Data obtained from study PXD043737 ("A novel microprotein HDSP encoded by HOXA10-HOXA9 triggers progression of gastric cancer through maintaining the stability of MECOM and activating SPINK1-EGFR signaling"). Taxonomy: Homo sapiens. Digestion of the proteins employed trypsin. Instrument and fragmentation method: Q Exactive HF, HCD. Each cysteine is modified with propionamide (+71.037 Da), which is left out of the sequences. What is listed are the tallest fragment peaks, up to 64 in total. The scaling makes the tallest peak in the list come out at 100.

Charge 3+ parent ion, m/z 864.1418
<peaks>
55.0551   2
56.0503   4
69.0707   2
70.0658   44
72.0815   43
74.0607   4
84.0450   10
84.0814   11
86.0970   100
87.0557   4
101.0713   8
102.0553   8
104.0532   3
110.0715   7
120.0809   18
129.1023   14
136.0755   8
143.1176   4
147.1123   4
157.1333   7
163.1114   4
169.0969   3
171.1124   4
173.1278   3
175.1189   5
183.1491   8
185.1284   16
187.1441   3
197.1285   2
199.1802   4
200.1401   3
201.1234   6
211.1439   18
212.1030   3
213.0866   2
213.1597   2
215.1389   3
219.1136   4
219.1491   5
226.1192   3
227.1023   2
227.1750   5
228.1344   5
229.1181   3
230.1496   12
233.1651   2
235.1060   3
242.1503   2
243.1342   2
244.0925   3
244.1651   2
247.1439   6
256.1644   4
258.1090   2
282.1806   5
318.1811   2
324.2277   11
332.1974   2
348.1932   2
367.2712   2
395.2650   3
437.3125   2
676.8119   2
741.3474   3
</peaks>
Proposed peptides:
- ALAPLLLAFVTKPNSALESCSFAR (0.60)
- anything else (0.40)
Observed mass: 2589.404 Da
Peak annotations: immonium P (70.0658), immonium V (72.0815), immonium T (74.0607), immonium E-H2O (84.0450), immonium K-NH3 (84.0814), immonium L/I (86.0970), immonium N (87.0557), immonium E (102.0553), immonium F (120.0809), a2 (157.1333), internal AP (169.0969), internal VT-CO (173.1278), y1 (175.1189), internal PL-CO (183.1491), b2 (185.1284), internal LL-CO (199.1802), internal VT (201.1234), internal PL (211.1439), internal PN (212.1030), internal LE-CO (215.1389), internal AF (219.1136), internal FV-CO (219.1491), internal LL (227.1750), internal TK (230.1496), internal SF (235.1060), internal LE (243.1342), internal FV (247.1439), b3 (256.1644), internal LAP (282.1806), internal AFV (318.1811), internal PLL (324.2277), internal LAF (332.1974), internal FVT (348.1932), internal LAPL (395.2650), internal PLLL (437.3125), y12(2+) (676.8119), y6 (741.3474)